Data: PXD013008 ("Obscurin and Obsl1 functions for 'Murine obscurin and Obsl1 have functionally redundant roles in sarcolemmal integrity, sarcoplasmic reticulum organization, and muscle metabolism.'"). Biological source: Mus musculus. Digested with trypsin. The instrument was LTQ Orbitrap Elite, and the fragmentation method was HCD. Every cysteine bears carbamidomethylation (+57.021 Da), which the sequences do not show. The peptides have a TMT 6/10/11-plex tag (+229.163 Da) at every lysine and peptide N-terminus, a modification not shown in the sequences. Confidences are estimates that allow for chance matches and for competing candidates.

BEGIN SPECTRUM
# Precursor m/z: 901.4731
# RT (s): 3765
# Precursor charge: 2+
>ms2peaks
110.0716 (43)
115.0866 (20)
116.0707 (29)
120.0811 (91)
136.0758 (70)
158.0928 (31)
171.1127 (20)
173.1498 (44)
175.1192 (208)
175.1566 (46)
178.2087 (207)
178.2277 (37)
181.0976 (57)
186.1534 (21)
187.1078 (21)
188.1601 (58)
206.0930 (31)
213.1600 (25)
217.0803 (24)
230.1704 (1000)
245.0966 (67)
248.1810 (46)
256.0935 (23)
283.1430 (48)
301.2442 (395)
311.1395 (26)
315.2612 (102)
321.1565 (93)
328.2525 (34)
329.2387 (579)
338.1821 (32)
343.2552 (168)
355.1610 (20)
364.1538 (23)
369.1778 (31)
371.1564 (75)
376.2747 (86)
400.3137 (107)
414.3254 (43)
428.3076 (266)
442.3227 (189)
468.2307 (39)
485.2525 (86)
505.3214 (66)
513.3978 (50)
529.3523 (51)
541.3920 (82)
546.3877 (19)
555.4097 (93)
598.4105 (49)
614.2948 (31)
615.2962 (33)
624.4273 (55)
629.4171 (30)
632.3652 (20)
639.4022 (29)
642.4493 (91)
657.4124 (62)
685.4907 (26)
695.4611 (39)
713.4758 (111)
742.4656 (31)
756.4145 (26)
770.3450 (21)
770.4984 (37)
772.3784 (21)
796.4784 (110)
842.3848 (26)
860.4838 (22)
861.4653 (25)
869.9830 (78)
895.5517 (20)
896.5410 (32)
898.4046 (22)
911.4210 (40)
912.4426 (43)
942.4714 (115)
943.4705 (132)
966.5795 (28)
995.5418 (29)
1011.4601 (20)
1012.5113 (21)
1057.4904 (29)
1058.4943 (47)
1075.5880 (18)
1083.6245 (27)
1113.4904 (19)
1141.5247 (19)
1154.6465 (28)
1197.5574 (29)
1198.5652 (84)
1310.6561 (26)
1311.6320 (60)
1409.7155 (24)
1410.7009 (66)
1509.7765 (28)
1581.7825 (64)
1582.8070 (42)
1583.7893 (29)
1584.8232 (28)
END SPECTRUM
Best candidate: VVIGM(ox)DVAASEFYR
ID confidence: very strong, 99%
Mods: oxidation on M5
Elemental formula: C78[13C]4H129N18[15N]O24S
Matched intensity: 52%
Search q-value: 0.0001
Neutral mass: 1800.932 Da
Order not shown by the fragments: V7-S10
Peak identities: whole tag at 230.1704, b1 at 329.2387, a1 at 301.2442, b2 at 428.3076, y1 at 175.1192, y8 13C at 943.4705, y8 at 942.4714, b6-64 at 796.4784, a2 at 400.3137, y2-17 at 321.1565, F immonium at 120.0811, y3 at 485.2525, b3 at 541.3920, Y immonium at 136.0758, a3 at 513.3978, b4 at 598.4105, y3-17 at 468.2307, y2 at 338.1821, y1-17 at 158.0928, y4 at 614.2948, y9 at 1057.4904, y11-64 at 1197.5574, b8-64 at 966.5795, y13-64 at 1409.7155, int SEF at 364.1538, b6 at 860.4838, b7-64 at 895.5517